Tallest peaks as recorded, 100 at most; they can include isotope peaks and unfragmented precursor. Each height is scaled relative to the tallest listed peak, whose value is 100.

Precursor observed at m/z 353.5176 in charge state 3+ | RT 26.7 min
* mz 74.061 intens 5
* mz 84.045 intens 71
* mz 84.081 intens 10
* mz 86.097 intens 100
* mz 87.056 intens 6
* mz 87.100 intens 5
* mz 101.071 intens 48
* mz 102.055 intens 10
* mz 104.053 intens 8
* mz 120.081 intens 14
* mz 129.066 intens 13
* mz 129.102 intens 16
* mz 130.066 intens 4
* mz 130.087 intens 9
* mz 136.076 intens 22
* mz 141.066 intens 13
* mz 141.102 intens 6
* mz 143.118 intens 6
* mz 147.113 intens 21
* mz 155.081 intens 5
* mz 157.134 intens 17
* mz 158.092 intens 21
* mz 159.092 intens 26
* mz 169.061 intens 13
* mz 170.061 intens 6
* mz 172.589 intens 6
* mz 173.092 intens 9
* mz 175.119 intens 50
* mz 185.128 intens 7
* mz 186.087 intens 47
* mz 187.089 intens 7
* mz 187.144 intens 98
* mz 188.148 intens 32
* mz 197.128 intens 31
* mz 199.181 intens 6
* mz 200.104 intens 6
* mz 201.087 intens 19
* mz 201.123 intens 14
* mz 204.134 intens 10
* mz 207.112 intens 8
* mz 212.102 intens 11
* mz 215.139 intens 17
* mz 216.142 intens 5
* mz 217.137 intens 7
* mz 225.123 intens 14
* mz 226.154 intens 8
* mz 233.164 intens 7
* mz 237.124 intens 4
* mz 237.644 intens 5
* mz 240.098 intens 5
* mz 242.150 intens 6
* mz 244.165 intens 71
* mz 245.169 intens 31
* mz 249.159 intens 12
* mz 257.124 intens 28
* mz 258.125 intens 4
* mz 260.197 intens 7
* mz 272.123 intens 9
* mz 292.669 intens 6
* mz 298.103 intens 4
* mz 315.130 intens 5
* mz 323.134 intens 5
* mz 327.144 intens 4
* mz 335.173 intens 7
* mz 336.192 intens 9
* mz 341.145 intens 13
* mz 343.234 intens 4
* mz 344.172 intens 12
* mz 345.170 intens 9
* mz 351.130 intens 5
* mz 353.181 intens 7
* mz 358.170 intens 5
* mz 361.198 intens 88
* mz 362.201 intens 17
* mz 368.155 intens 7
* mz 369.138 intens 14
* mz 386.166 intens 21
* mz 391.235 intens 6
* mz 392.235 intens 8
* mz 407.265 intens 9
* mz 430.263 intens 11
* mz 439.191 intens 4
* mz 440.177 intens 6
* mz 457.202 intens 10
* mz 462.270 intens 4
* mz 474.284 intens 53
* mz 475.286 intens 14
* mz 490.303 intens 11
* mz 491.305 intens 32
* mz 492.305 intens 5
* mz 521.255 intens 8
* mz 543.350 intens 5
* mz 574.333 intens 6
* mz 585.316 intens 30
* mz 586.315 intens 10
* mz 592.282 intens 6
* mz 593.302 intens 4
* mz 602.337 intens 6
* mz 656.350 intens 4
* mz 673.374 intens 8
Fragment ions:
| m/z | ion |
|---|---|
| 175.119 | y1+ +R |
| 361.198 | y2+ +W |
| 474.284 | y3+ +L |
| 237.644 | y3++ |
| 602.337 | y4+ +Q |
| 673.374 | y5+ +A |
| 186.087 | b2+ +AN |
| 257.124 | b3+ +A |
| 386.166 | b4+ +E |
| 457.202 | b5+ +A |
| 344.172 | y2-NH3+ |
| 172.589 | y2-NH3++ |
| 585.316 | y4-NH3+ |
| 656.350 | y5-NH3+ |
| 169.061 | b2-NH3+ |
| 240.098 | b3-NH3+ |
| 368.155 | b4-H2O+ |
| 369.138 | b4-NH3+ |
| 439.191 | b5-H2O+ |
| 440.177 | b5-NH3+ |
| 158.092 | a2+ |
| 358.170 | a4+ |
| 272.123 | AEA internal |
| 315.130 | NAE internal |
| 84.045 | immonium E-H2O |
| 86.097 | immonium L/I |
| 87.056 | immonium N |
| 101.071 | immonium Q |
| 102.055 | immonium E |
| 159.092 | immonium W |
| 87.100 | immonium L/I M+1 |
| 187.089 | b2+ M+1 |
| 258.125 | b3+ M+1 |
| 362.201 | y2+ M+1 |
| 475.286 | y3+ M+1 |
| 586.315 | y4-NH3+ M+1 |
Putative IDs:
- ANAEAQLWR (99%)
PTMs: none
Molecular formula: C46H71N15O14
Mass error: +0.5 ppm
Intensity explained: 49%
Backbone bonds with an ion: 7 of 8
Taxon: Psylliodes chrysocephalus
Precursor neutral mass: 1057.531 Da

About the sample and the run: The biological material was derived from Psylliodes chrysocephalus. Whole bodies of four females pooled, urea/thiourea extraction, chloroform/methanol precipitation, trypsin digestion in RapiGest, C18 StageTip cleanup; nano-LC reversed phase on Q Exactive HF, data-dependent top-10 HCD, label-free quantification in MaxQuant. Sample details: material: whole body, adult females (pool of 4). Proteolytic enzyme: trypsin. Ions fragmented via HCD.